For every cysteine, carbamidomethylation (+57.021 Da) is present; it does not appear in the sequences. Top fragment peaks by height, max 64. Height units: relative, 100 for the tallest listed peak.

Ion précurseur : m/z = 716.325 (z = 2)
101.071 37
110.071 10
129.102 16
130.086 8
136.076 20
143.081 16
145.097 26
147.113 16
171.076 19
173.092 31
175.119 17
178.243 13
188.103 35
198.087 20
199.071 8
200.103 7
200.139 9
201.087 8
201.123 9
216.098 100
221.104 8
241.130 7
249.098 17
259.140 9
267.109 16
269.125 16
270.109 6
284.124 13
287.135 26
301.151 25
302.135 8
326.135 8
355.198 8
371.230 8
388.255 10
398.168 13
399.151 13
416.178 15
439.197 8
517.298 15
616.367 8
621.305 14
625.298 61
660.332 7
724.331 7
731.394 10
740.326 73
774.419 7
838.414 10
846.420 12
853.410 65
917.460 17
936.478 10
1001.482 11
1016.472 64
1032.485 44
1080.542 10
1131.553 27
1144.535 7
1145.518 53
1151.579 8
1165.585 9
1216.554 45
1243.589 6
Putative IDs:
- NTAEYIDSVM(+31.99)TR: 90%
PTMs: dioxidation on M10
Chemical formula: C58H94N16O24S
Share of listed intensity explained: 60%
Bond coverage: 8 of 11
From protein: Protein translocase subunit SecY (secY, A0A0H5B617)
Species: Prevotella intermedia
Neutral mass: 1430.635 Da
Stretches of unproven order: N1-T2, S8-V9, M10-T11
What each peak is: imm(Y) (136.076), int TA-CO (145.097), int TA (173.092), y1+ (175.119), a2+ (188.103), b2-H2O+ (198.087), b2-NH3+ (199.071), int AE (201.087), b2+ (216.098), a3+ (259.140), b3-H2O+ (269.125), b3-NH3+ (270.109), int TAE-H2O (284.124), b3+ (287.135), int TAE (302.135), b4-H2O+ (398.168), b4-NH3+ (399.151), b4+ (416.178), y3+ (439.197), y5+ (625.298), y6+ (740.326), y7+ (853.410), y8+ (1016.472), y9+ (1145.518), y10+ (1216.554)

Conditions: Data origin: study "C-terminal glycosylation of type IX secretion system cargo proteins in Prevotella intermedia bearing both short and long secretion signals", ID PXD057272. The biological source of the sample is Prevotella intermedia ATCC 25611 = DSM 20706. The sample: strain: ATCC 25611; medium: brain-heart infusion and tryptic soy broth with hemin, vitamin K and cysteine; time: 24 h growth. The digest was prepared with trypsin. The instrument used was Orbitrap Fusion Lumos.